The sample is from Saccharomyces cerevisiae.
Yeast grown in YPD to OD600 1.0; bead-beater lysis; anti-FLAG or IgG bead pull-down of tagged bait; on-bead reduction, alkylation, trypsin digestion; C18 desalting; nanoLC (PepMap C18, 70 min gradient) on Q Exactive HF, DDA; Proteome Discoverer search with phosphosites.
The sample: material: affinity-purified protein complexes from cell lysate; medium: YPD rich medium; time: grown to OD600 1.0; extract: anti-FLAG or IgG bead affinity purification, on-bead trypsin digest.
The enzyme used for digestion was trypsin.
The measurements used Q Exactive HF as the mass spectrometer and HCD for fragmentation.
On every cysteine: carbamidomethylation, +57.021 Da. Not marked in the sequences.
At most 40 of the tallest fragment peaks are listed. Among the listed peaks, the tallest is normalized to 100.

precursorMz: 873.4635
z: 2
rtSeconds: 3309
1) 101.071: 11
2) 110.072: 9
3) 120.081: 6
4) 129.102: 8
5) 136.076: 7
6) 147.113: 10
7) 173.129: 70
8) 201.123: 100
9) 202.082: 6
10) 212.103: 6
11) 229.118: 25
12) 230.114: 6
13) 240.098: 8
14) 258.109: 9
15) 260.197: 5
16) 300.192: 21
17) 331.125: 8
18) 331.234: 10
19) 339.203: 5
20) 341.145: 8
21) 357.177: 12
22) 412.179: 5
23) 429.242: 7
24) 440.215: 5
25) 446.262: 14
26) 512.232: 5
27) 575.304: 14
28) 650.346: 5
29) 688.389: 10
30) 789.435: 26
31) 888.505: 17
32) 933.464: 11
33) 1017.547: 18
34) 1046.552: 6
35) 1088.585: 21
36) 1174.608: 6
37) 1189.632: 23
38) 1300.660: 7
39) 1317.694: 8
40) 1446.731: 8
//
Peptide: TVVEQTAEVTIEDALK
ID confidence: 99%
Modifications: none; Chemical formula: C75H128N18O29; Calculated mass: 1744.9095 Da; Error: +1.7 ppm; Source protein: Small ribosomal subunit protein eS12 (RPS12, P48589); Location: 14-29; Neutral mass: 1744.912 Da; Residues the ladder does not order: T1-V2
Annotated peaks:
b2 201.123
a2 173.129
y7 789.435
int(VE) 229.118
y11 1189.632
y10 1088.585
b3 300.192
y9 1017.547
y8 888.505
y4 446.262
y5 575.304
int(VEQ) 357.177
immonium Q 101.071
y1 147.113
y6 688.389
y3 331.234
int(EQ) 258.109
y13 1446.731
y1-H2O 129.102
y12 1317.694
int(EQ-H2O) 240.098
b12 1300.660
int(QT) 230.114
int(QT-H2O) 212.103
y12-H2O^2 650.346
y2 260.197